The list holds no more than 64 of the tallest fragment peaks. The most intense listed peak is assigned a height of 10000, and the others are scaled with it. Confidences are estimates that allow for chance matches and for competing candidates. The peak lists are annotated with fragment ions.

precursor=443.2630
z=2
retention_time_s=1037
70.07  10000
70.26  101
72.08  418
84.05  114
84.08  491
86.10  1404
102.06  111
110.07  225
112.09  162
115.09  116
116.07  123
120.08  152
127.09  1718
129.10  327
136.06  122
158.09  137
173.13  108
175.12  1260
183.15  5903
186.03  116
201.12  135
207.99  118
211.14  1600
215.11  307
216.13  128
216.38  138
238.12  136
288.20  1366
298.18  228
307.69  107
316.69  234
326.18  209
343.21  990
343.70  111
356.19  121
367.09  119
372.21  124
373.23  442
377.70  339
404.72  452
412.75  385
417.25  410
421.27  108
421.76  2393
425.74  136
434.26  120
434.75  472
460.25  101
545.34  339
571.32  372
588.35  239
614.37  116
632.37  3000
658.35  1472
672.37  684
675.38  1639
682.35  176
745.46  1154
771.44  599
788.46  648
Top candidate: no peptide assigned

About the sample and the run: The sample originates from Candidatus Nitrospira inopinata. Proteolysis: trypsin. Peptides were fragmented with HCD and the spectra were recorded on Q Exactive HF.